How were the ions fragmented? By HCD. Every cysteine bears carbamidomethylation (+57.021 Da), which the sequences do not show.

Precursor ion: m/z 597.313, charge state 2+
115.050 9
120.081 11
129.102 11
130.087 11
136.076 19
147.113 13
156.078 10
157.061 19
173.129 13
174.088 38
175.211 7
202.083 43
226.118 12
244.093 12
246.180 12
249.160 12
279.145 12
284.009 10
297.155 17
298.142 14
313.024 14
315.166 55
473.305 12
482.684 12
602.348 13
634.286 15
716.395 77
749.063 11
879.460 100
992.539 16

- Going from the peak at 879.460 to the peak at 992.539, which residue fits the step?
  Delta = 113.079; match: leucine or isoleucine (L/I) (residue mass 113.084).

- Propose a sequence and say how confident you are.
  NSLYNENLVK
Probability: 0.99
Lower-ranked matches: none

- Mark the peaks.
  y(1) (147.11); y(2) (246.18); y(4) (473.31); y(5) (602.35); y(6) (716.40); y(7) (879.46); y(8) (992.54); b(2) (202.08); b(3) (315.17); y(1)-H2O (129.10); y(1)-NH3 (130.09); b(3)-H2O (297.16); b(3)-NH3 (298.14); a(2) (174.09); int(NE) (244.09); imm. Y (136.08)

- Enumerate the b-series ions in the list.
  b2 and b3.